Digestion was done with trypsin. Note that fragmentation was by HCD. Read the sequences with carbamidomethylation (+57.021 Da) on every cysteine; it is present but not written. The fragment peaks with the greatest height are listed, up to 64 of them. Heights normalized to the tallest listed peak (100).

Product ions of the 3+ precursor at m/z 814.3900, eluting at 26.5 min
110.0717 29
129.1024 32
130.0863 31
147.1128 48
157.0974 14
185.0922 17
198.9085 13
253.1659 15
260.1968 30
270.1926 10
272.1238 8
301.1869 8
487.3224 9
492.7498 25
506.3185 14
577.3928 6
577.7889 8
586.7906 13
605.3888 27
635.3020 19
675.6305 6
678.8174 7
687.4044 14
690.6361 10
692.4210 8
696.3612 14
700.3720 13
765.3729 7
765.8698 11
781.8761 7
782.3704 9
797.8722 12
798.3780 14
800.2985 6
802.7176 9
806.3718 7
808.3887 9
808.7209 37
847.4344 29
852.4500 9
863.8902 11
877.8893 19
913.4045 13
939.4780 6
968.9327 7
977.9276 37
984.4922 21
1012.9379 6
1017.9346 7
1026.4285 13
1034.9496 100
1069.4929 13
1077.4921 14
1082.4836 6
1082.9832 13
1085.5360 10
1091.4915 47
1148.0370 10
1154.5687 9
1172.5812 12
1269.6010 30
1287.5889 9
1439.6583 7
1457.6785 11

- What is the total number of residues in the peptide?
  The peptide is 21 residues long.

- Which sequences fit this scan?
  - LRHVVSCSSQDSTHCAENLLK	almost certain

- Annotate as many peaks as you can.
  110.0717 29 imm H
129.1024 32 y1-H2O
130.0863 31 y1-NH3
147.1128 48 y1
157.0974 14 ?
185.0922 17 ?
198.9085 13 ?
253.1659 15 b2-NH3
260.1968 30 y2
270.1926 10 b2
272.1238 8 ?
301.1869 8 ?
487.3224 9 y4
492.7498 25 y8(2+)
506.3185 14 b4
577.3928 6 a5
577.7889 8 b10(2+)
586.7906 13 y10(2+)
605.3888 27 b5
635.3020 19 b11(2+)
675.6305 6 ?
678.8174 7 b12(2+)
687.4044 14 y6
690.6361 10 ?
692.4210 8 b6
696.3612 14 ?
700.3720 13 ?
765.3729 7 ?
765.8698 11 ?
781.8761 7 ?
782.3704 9 ?
797.8722 12 b14(2+)
798.3780 14 b14(2+)+i
800.2985 6 ?
802.7176 9 ?
806.3718 7 ?
808.3887 9 prec-H2O(3+)
808.7209 37 prec-NH3(3+)
847.4344 29 y7
852.4500 9 b7
863.8902 11 ?
877.8893 19 b15(2+)
913.4045 13 b16(2+)
939.4780 6 b8
968.9327 7 b17-H2O(2+)
977.9276 37 b17(2+)
984.4922 21 y8
1012.9379 6 ?
1017.9346 7 ?
1026.4285 13 b18-NH3(2+)
1034.9496 100 b18(2+)
1069.4929 13 ?
1077.4921 14 y19-H2O(2+)
1082.4836 6 b19-H2O(2+)
1082.9832 13 b19-NH3(2+)
1085.5360 10 y9
1091.4915 47 b19(2+)
1148.0370 10 b20(2+)
1154.5687 9 b10
1172.5812 12 y10
1269.6010 30 b11
1287.5889 9 y11
1439.6583 7 b13-H2O
1457.6785 11 b13

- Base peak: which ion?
  Identity of m/z 1034.9496: b18(2+) - the first 18 residues (LRHVVSCSSQDSTHCAEN), charge 2+.

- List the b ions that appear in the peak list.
  b2, b4, b5, b6, b7, b8, b10, b11, b12, b13, b14, b15, b16, b17, b18, b19 and b20.